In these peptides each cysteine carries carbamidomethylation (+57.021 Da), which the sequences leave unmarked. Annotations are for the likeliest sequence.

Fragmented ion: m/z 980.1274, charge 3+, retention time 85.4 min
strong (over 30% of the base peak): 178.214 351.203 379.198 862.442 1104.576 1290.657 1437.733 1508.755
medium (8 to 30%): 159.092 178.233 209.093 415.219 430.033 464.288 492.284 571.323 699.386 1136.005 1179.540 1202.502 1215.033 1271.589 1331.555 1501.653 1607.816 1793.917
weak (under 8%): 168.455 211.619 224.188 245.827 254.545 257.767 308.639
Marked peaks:
  159.092 imm W
  209.093 b2-H2O
  379.198 b4-H2O
  415.219 y4
  492.284 b5-H2O
  571.323 y5
  699.386 y6
  862.442 y7
  1104.576 y8
  1136.005 y18++
  1179.540 y19++
  1202.502 b12
  1215.033 y20++
  1271.589 y21++
  1290.657 y9
  1331.555 b13
  1437.733 y10
  1501.653 b15
  1508.755 y11
  1607.816 y12
  1793.917 y14
Rank 1: EPGLLASCSDDGEVAFWK[+114.0429]YQRPEGL
How sure: 0.99
Explained intensity: 68%; Bond coverage: 15 of 24; From protein: Probable cytosolic iron-sulfur protein assembly protein CIAO1 (CIAO1, O76071); Precursor neutral mass: 2937.360 Da; Order not fixed by the main ion series: E1-L4, C8-D11, P22-L25

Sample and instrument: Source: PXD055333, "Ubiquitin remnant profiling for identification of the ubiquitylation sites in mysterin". Organism(s): Homo sapiens. Enzyme: trypsin. Mass spectrometer: Orbitrap Fusion Lumos. Fragmentation method: HCD.